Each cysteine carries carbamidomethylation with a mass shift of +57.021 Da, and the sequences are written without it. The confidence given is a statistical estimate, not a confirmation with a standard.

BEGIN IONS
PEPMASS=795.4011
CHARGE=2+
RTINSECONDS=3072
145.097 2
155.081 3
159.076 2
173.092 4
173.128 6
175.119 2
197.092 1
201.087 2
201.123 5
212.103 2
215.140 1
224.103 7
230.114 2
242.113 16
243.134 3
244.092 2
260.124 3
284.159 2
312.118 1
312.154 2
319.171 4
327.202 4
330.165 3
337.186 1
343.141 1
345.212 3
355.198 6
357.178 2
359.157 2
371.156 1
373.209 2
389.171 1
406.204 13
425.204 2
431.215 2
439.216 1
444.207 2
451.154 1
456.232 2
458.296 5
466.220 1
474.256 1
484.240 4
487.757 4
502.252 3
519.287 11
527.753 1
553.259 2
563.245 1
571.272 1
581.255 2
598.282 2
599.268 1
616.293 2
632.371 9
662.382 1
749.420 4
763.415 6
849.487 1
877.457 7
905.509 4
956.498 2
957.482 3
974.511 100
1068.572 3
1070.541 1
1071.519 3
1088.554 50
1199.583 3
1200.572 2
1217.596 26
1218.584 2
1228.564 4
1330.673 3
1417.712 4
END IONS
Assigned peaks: 175.119 is y1 +R, 319.171 is y3 +GS, 406.204 is y4 +S, 519.287 is y5 +L, 632.371 is y6 +L, 763.415 is y7 +M, 877.457 is y8 +N, 974.511 is y9 +P, 487.757 is y9^2, 1088.554 is y10 +N, 1217.596 is y11 +E, 1330.673 is y12 +L, 1417.712 is y13 +S, 173.092 is b2 +AT, 260.124 is b3 +S, 373.209 is b4 +L, 502.252 is b5 +E, 616.293 is b6 +N, 1071.519 is b10, 956.498 is y9-H2O, 957.482 is y9-NH3, 1070.541 is y10-H2O, 1199.583 is y11-H2O, 1200.572 is y11-NH3, 155.081 is b2-H2O, 242.113 is b3-H2O, 355.198 is b4-H2O, 484.240 is b5-H2O, 598.282 is b6-H2O, 599.268 is b6-NH3, 145.097 is a2, 345.212 is a4, 474.256 is a5, 173.128 is int. SL-CO, 201.123 is int. SL, 212.103 is int. NP, 215.140 is int. LE-CO, 243.134 is int. LE, 244.092 is int. EN, 312.154 is int. SLE-H2O, 330.165 is int. SLE, 343.141 is int. PNM, 357.178 is int. LEN, 431.215 is int. TSLE, 444.207 is int. SLEN
Possible identities:
  ATSLENPNMLLSGSR - 0.99
Modified residues: none; Elemental formula: C65H112N20O24S; Calculated monoisotopic mass: 1588.7879 Da; Mass error: -0.2 ppm; Explained intensity: 83%; Backbone bonds with an ion: 12 of 14; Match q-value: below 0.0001; Protein match: Guanine nucleotide-binding protein subunit beta-like protein (SMACR_07639, A0A8S9A073); Location: 22-36; Organism: Sordaria macrospora; Observed mass: 1588.788 Da; Cleavage: one end was not made by the enzyme; Residues whose order the peaks leave open: A1-T2, G13-S14

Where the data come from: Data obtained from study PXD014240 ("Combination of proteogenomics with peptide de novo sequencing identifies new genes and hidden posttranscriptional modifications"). The sample is from Sordaria macrospora. Sample conditions: strain: R19027 (wild type); genotype: wild type; genome: PRJNA391581; material: mycelium; time: 7 days; medium: BMM liquid medium; method: trypsin digestion, pH 8. Protease: trypsin.